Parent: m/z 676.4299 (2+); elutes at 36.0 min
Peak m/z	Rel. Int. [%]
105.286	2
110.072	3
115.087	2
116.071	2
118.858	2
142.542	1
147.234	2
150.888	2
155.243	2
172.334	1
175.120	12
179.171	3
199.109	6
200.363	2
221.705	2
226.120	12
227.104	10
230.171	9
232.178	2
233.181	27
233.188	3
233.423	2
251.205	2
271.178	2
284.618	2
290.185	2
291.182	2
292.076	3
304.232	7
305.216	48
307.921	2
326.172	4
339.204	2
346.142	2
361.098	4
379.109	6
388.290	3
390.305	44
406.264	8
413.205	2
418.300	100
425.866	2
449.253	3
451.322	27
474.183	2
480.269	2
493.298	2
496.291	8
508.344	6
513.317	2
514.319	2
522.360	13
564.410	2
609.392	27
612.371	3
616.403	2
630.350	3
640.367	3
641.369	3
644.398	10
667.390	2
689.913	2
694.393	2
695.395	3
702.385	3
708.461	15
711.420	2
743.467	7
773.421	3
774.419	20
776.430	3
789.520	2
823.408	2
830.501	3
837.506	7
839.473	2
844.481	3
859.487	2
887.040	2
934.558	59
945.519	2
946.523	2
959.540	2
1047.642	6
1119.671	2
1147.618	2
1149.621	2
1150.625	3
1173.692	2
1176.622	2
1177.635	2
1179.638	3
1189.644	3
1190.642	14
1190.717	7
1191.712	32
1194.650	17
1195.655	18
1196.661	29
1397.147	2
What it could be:
  (tmtpro)-LPEVSAK(tmtpro) (very high, 99%)
Modified residues: a TMTpro tag on the N-terminus and a TMTpro tag on K7
Chemical formula: C49[13C]14H108N10[15N]4O17
Theoretical neutral mass: 1350.8368 Da
Mass error: +6.2 ppm
Matched intensity: 50%
Residues whose order the peaks leave open: none
Annotation: 199.109 int PE-CO, 227.104 int PE, 305.216 cleaved tag, 326.172 int PEV, 390.305 a1, 413.205 int PEVS, 418.300 b1, 451.322 y1, 522.360 y2, 609.392 y3, 616.403 a3, 644.398 b3, 708.461 y4, 743.467 b4, 830.501 b5, 837.506 y5, 934.558 y6

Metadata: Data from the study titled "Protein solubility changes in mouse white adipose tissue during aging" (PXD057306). The sample derives from Mus musculus. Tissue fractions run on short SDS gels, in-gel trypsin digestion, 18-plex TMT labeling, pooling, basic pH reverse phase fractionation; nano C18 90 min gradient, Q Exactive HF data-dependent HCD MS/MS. Peptides were generated by digestion with trypsin. Note that the data were acquired on Q Exactive HF with HCD fragmentation.